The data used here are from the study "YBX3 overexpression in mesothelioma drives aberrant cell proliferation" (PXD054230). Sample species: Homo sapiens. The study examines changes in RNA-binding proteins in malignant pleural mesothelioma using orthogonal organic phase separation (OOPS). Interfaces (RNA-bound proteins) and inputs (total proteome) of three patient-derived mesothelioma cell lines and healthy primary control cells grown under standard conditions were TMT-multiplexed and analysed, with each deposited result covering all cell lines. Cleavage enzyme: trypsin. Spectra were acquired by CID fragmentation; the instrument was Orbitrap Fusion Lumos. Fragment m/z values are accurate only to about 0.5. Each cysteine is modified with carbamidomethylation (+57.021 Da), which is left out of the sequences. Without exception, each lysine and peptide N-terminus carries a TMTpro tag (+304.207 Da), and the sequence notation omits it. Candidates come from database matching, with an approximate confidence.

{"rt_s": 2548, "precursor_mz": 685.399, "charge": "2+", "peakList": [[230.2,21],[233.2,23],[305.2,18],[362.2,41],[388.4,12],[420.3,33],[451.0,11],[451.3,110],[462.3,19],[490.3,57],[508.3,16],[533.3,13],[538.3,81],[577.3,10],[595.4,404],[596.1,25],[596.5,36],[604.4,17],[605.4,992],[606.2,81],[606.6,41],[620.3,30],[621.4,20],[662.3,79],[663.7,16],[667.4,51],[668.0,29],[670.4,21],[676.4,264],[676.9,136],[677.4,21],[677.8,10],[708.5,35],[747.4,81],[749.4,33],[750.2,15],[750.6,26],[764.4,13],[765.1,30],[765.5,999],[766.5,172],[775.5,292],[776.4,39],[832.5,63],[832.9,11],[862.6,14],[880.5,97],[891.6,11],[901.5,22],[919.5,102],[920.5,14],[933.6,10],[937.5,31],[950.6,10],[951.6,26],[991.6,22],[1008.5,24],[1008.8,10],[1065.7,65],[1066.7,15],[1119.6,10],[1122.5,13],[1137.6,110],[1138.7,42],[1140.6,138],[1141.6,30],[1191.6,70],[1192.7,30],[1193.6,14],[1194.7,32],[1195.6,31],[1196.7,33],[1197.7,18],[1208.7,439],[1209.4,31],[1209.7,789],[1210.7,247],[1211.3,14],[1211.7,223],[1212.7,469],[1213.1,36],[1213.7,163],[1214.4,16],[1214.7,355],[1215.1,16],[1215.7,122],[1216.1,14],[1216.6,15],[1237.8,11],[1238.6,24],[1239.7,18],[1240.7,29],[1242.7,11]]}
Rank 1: GQDGIGSK, probability 99%
Chemical formula: C46[13C]14H102N12[15N]4O19 | Calculated mass: 1368.7858 Da | Cleavages seen: 7 of 7 | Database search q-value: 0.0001 | Species: Homo sapiens | Neutral mass: 1368.783 Da
Peak assignments: y5 = 765.5, b3 = 605.4, y3 = 595.4, b5 = 775.5, parent-H2O²⁺ = 676.4, y5 M+1 = 766.5, y1 = 451.3, b7 = 919.5, y6 = 880.5, b3 M+1 = 606.2, y5-H2O or a5 = 747.4, y2 = 538.3, b4 = 662.3, b6 = 832.5, b2 = 490.3, b1 = 362.2, b5 M+1 = 776.4, y4 = 708.5, b7-H2O = 901.5, y7-NH3 = 991.6, b7 M+1 = 920.5